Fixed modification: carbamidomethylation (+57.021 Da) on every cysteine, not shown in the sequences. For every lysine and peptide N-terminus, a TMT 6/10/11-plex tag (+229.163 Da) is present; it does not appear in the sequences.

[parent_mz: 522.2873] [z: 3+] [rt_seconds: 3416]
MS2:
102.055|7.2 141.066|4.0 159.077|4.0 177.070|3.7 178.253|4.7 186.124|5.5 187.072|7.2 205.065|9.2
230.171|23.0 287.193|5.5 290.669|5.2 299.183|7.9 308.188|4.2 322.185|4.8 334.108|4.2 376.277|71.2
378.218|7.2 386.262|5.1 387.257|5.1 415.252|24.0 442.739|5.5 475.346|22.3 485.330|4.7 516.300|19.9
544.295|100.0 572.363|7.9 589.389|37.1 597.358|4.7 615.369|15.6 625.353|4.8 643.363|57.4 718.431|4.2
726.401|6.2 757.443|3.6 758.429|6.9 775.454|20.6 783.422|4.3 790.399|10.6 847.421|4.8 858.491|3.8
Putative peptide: GQEVM[+15.9949]GENVK [very high]
Mods: oxidation on M5; Mass error: +4.4 ppm; Cleavages seen: 9 of 9; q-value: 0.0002; From protein: HTH-type transcriptional regulatory protein TyrR (Dhaf_0365, B8G1Q9); Taxon: Desulfitobacterium hafniense
Identified fragments:
imm(E)	102.055
GE-CO internal	159.077
M[+15.9949]G-CO internal	177.070
GE internal	187.072
M[+15.9949]G internal	205.065
intact tag	230.171
b1	287.193
M[+15.9949]GE internal	334.108
y1	376.277
a2	387.257
b2	415.252
y2	475.346
a3	516.300
b3	544.295
y3-NH3	572.363
y3	589.389
a4	615.369
b4-H2O	625.353
b4	643.363
y4	718.431
b5-CH4SO	726.401
y5-H2O	757.443
y5-NH3	758.429
y5	775.454
b6-CH4SO	783.422
b5	790.399
b6	847.421
y6-CH4SO	858.491

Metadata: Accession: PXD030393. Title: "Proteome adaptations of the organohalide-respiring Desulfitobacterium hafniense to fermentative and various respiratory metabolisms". The sample under study is from Desulfitobacterium hafniense DCB-2. Proteins were subjected to digestion with trypsin. Fragment spectra were generated by HCD and measured on Orbitrap Fusion Lumos.